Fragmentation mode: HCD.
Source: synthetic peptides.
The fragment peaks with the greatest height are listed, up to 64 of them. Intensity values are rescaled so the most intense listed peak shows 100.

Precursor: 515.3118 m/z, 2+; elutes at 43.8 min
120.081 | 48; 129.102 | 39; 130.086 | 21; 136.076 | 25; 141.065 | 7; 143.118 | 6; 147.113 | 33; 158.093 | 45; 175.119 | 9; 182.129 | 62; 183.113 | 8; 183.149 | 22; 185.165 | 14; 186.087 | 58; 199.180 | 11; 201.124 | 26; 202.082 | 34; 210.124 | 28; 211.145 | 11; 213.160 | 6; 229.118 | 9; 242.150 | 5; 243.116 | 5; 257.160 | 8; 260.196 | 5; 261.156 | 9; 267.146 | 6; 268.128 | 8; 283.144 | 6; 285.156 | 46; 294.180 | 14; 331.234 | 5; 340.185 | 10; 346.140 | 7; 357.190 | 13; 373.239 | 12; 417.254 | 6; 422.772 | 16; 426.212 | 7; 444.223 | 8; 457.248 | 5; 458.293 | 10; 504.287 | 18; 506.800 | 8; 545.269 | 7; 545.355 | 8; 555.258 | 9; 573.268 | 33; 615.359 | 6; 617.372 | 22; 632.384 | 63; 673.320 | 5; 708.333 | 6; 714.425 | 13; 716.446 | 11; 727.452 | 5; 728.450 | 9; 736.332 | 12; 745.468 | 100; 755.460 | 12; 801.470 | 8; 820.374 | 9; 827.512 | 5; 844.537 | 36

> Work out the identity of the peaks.
147.113 = y(1) +K, 261.156 = y(3) +GG, 417.254 = y(4) +R, 545.355 = y(5) +K, 632.384 = y(6) +S, 745.468 = y(7) +I, 373.239 = y(7)²⁺, 844.537 = y(8) +V, 422.772 = y(8)²⁺, 458.293 = y(9)²⁺ +A, 186.087 = b(2) +NA, 285.156 = b(3) +V, 129.102 = y(1)-H2O, 130.086 = y(1)-NH3, 615.359 = y(6)-NH3, 727.452 = y(7)-H2O, 827.512 = y(8)-NH3, 267.146 = b(3)-H2O, 268.128 = b(3)-NH3, 158.093 = a(2), 257.160 = a(3), 506.800 = parent-NH3²⁺, 183.113 = internal IS-H2O, 185.165 = internal VI-CO, 201.124 = internal IS, 213.160 = internal VI

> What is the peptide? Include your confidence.
1. NAVISKRGGK (confidence 99%)

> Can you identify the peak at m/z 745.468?
The ion y(7) gives the peak at m/z 745.468; it corresponds to the last 7 residues (ISKRGGK), charge 1+.